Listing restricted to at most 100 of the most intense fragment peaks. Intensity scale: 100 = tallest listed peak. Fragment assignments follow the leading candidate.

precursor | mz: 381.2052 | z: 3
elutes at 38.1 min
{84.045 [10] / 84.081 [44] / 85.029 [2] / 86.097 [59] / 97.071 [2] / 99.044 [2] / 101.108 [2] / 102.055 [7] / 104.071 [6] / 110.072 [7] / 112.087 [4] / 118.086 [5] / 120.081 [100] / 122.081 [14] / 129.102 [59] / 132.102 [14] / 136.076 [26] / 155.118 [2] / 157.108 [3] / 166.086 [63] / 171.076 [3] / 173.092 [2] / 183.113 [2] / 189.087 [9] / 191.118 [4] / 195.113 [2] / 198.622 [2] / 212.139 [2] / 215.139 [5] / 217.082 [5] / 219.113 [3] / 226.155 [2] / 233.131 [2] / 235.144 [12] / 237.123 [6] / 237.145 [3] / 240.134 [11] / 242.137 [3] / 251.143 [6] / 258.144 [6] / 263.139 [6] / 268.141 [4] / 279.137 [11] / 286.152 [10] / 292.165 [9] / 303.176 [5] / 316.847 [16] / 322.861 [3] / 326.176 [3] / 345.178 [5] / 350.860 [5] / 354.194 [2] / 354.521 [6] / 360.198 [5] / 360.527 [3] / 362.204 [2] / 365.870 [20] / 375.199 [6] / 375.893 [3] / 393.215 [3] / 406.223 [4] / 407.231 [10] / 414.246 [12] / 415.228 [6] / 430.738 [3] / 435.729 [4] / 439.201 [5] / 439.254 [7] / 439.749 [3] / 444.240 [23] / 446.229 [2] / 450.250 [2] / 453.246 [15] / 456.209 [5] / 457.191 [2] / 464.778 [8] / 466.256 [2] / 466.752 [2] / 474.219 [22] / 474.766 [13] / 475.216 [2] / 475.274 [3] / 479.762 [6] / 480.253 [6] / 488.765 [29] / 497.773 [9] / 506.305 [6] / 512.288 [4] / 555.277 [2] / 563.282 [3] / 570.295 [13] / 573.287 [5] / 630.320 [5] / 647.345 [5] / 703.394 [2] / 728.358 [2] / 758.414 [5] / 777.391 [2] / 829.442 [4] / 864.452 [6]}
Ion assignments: 84.05 is Imm-E-H2O | 84.08 is Imm-K-NH3 | 101.11 is Imm-K | 102.06 is Imm-E | 112.09 is Imm-R-NH3 | 120.08 is Imm-F | 166.09 is y1 | 198.62 is b3-H2O²⁺ | 219.11 is y2-H2O | 237.12 is y2 | 242.14 is b4-H2O²⁺ | 251.14 is b4²⁺ | 268.14 is b2-H2O | 286.15 is b2 | 345.18 is internal EKS | 375.20 is precursor-H2O³⁺ | 414.25 is b3 | 444.24 is b7-H2O²⁺ | 453.25 is b7²⁺ | 474.22 is internal EKSE | 479.76 is b8-H2O²⁺ | 480.25 is b8-NH3²⁺ | 488.77 is b8²⁺ | 512.29 is y4 | 630.32 is b5 | 728.36 is y6 | 758.41 is b6
Best match: REKSEKFAF
Estimated confidence: 99%
Share of listed intensity explained: 44% | Bonds covered: 7 of 8 | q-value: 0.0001 | Protein match: Endoplasmin (HSP90B1, P14625) | Position in protein: 70-78 | Species: Homo sapiens | Neutral mass: 1140.594 Da | Order taken from the database: R1-E2

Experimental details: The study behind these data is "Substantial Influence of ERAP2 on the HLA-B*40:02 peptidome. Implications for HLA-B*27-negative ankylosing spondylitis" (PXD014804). Sample origin: Homo sapiens. The sample: strain: HMy2.C1R transfected with HLA-B*40:02; material: B lymphoblastoid cells; extract: HLA class I-bound peptides (W6/32 immunoaffinity, acid elution). Measurement was carried out with no protease digestion. Mass spectrometer Q Exactive, fragmentation HCD.